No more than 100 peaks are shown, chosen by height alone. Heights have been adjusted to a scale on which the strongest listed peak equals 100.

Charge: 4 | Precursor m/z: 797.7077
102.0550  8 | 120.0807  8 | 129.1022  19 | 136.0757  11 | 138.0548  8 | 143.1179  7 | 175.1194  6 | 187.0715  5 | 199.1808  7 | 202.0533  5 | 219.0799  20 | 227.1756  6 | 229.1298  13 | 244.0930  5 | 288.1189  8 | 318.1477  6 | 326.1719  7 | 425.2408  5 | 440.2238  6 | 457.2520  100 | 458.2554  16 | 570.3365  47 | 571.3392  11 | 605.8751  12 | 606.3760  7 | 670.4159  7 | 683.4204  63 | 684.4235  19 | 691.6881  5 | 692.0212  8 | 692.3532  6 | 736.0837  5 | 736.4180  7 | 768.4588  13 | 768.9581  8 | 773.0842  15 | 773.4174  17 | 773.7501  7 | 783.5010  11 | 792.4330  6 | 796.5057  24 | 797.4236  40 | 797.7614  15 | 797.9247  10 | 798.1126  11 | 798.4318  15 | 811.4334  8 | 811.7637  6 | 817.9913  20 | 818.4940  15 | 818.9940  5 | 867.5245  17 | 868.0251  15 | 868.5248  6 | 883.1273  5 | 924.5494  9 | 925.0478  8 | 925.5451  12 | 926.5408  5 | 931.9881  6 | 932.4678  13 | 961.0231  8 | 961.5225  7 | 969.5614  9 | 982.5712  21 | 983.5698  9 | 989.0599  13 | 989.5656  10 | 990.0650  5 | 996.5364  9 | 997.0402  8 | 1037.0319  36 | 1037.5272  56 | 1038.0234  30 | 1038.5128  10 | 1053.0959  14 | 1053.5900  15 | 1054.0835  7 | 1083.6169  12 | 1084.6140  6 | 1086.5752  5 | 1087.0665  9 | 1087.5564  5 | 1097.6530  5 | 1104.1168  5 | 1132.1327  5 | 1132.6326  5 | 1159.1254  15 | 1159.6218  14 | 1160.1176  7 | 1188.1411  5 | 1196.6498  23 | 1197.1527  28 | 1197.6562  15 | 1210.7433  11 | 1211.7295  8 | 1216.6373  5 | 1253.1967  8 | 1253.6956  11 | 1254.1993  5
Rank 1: KLSDILLGEKIPLDVVNEQTGEIIIPANR
Assignment confidence: near certain
Mods: none
Formula: C142H243N37O45
Calculated monoisotopic mass: 3186.7864 Da
Protein: DNA-directed RNA polymerase subunit beta (rpoB, B2UQY2)
Protein's organism: Akkermansia muciniphila
Explained peaks: [(102.0550, "E immonium"), (175.1194, "y1"), (187.0715, "internal GE"), (199.1808, "internal IL-CO"), (227.1756, "internal IL"), (229.1298, "y4^2+"), (244.0930, "internal NE"), (288.1189, "internal TGE"), (326.1719, "internal PLD"), (425.2408, "internal PLDV"), (440.2238, "y4-NH3"), (457.2520, "y4"), (458.2554, "y4 M+1"), (570.3365, "y5"), (571.3392, "y5 M+1"), (605.8751, "b11^2+"), (606.3760, "b11^2+ M+1"), (670.4159, "b6"), (683.4204, "y6"), (684.4235, "y6 M+1"), (736.0837, "b20^3+"), (736.4180, "b20^3+ M+1"), (768.4588, "b14^2+"), (768.9581, "b14^2+ M+1"), (783.5010, "b7"), (817.9913, "b15^2+"), (818.4940, "b15^2+ M+1"), (818.9940, "b15^2+ M+2"), (867.5245, "b16^2+"), (868.0251, "b16^2+ M+1"), (868.5248, "b16^2+ M+2"), (924.5494, "b17^2+"), (925.0478, "b17^2+ M+1"), (925.5451, "y8"), (926.5408, "y8 M+1"), (969.5614, "b9"), (982.5712, "y9"), (983.5698, "y9 M+1"), (989.0599, "b18^2+"), (989.5656, "b18^2+ M+1"), (990.0650, "b18^2+ M+2"), (1053.0959, "b19^2+"), (1053.5900, "b19^2+ M+1"), (1054.0835, "b19^2+ M+2"), (1083.6169, "y10"), (1084.6140, "y10 M+1"), (1097.6530, "b10"), (1132.1327, "b21^2+"), (1132.6326, "b21^2+ M+1"), (1188.1411, "b22-NH3^2+"), (1196.6498, "b22^2+"), (1197.1527, "b22^2+ M+1"), (1197.6562, "b22^2+ M+2"), (1210.7433, "b11"), (1253.1967, "b23^2+"), (1253.6956, "b23^2+ M+1"), (1254.1993, "b23^2+ M+2")]

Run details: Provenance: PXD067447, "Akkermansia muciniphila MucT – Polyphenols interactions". Source species: Akkermansia muciniphila ATCC BAA-835. Conditions of this sample: strain: MucT (ATCC BAA-835); material: cells; medium: basal medium; treatment: vehicle control; time: 12 h. Proteins were cut into peptides with trypsin. Fragment spectra were generated by HCD and measured on Orbitrap Exploris 480.